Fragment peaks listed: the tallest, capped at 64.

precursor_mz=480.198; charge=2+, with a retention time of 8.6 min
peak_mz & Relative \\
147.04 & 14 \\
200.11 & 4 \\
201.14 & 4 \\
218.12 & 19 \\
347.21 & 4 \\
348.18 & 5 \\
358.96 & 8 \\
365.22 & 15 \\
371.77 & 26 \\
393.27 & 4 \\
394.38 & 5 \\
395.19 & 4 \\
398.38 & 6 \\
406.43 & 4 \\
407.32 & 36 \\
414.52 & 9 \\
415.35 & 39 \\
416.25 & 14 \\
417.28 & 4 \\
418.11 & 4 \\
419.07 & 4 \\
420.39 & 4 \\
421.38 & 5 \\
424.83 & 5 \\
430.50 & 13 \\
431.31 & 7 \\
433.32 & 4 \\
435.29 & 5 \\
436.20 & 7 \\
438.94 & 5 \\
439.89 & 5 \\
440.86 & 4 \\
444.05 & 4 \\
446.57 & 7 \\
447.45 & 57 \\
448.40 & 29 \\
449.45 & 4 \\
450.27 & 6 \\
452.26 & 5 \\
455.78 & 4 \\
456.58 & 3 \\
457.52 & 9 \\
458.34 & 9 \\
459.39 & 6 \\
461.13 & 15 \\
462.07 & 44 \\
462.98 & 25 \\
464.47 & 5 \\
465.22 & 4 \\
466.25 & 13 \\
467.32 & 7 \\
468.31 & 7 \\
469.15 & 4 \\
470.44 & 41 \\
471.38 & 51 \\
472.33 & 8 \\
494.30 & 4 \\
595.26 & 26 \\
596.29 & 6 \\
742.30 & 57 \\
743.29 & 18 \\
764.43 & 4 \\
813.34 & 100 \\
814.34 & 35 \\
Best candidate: HQEAEM(+15.99)AQ - near certain, 98%
Elemental formula: C37H58N12O16S
Explained intensity: 48%
Bond coverage: 5 of 7
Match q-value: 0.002
Source protein: Catenin beta-1 (CTNNB1, P35222)
Species: Homo sapiens
Termini: one end was not made by the enzyme
Order not shown by the fragments: H1-E3
Ions assigned: 813.34 b7, 742.30 b6, 471.38 precursor-H2O^2+, 407.32 b7^2+, 814.34 b7 iso1, 371.77 b6^2+, 595.26 b5, 218.12 y2, 743.29 b6 iso1, 365.22 y3, 147.04 y1, 466.25 b4, 596.29 b5 iso1, 348.18 y3-NH3, 200.11 y2-H2O, 494.30 y4, 395.19 b3, 347.21 y3-H2O

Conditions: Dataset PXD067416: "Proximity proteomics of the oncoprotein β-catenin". Sample origin: Homo sapiens. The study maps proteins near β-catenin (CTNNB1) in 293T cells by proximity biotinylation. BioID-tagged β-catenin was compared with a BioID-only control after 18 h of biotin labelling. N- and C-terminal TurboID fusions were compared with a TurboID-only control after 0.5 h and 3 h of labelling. The sample: strain: HEK293T; material: cells, streptavidin pull-down of biotinylated proteins; genotype: BioID-CTNNB1 fusion, transient; treatment: biotin; dose: 50 µM biotin; time: 18 h biotin labelling; medium: DMEM with 10% fetal bovine serum. Digestion: trypsin. MS instrument: LTQ Orbitrap Velos | fragmentation: CID. Low-resolution MS/MS; allow 0.5 m/z on fragment masses.